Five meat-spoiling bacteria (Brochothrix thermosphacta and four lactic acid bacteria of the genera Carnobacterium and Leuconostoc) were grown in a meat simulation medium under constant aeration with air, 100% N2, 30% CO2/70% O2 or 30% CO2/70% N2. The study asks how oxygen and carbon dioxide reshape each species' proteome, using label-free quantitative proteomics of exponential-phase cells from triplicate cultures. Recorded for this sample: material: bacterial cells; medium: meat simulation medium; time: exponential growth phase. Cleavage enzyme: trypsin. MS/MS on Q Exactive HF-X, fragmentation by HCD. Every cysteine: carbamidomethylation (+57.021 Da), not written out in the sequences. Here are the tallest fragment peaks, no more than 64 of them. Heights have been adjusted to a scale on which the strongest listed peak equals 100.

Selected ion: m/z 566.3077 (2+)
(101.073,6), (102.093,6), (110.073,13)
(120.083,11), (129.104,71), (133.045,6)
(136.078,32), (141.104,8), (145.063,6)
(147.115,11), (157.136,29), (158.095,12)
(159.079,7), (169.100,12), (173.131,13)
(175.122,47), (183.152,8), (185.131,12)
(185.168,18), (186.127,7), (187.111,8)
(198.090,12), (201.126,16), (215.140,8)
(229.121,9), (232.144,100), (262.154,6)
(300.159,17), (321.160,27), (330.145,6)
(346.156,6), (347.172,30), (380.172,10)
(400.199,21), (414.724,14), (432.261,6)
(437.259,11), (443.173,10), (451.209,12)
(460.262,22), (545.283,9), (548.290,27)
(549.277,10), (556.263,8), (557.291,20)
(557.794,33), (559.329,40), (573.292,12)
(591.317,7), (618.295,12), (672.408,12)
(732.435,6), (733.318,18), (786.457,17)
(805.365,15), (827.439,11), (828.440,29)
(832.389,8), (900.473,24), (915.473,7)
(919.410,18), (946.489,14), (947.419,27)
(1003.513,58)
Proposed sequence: KGCNIVLN(deam)GR (0.99)
Modified residues: deamidation on N8
Chemical formula: C46H82N16O15S
Precursor error: +12.6 ppm
Intensity explained: 44%
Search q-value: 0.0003
Species: Carnobacterium divergens
Labelled peaks:
(101.073,6) (unassigned), (102.093,6) (unassigned), (110.073,13) (unassigned)
(120.083,11) (unassigned), (129.104,71) (unassigned), (133.045,6) (immonium C(cam))
(136.078,32) (unassigned), (141.104,8) (unassigned), (145.063,6) (unassigned)
(147.115,11) (unassigned), (157.136,29) (unassigned), (158.095,12) (y1-NH3+)
(159.079,7) (unassigned), (169.100,12) (b2-NH3+), (173.131,13) (unassigned)
(175.122,47) (y1+), (183.152,8) (unassigned), (185.131,12) (unassigned)
(185.168,18) (unassigned), (186.127,7) (b2+), (187.111,8) (unassigned)
(198.090,12) (unassigned), (201.126,16) (int. LN(deam)-CO), (215.140,8) (unassigned)
(229.121,9) (int. LN(deam)), (232.144,100) (y2+), (262.154,6) (unassigned)
(300.159,17) (unassigned), (321.160,27) (unassigned), (330.145,6) (y3-NH3+)
(346.156,6) (b3+), (347.172,30) (y3+), (380.172,10) (unassigned)
(400.199,21) (unassigned), (414.724,14) (unassigned), (432.261,6) (unassigned)
(437.259,11) (unassigned), (443.173,10) (b4-NH3+), (451.209,12) (unassigned)
(460.262,22) (y4+), (545.283,9) (unassigned), (548.290,27) (unassigned)
(549.277,10) (unassigned), (556.263,8) (b5-NH3+), (557.291,20) (unassigned)
(557.794,33) (precursor-NH3++), (559.329,40) (y5+), (573.292,12) (b5+)
(591.317,7) (unassigned), (618.295,12) (unassigned), (672.408,12) (y6+)
(732.435,6) (unassigned), (733.318,18) (unassigned), (786.457,17) (y7+)
(805.365,15) (unassigned), (827.439,11) (unassigned), (828.440,29) (unassigned)
(832.389,8) (unassigned), (900.473,24) (b8+), (915.473,7) (unassigned)
(919.410,18) (unassigned), (946.489,14) (y8+), (947.419,27) (unassigned)
(1003.513,58) (y9+)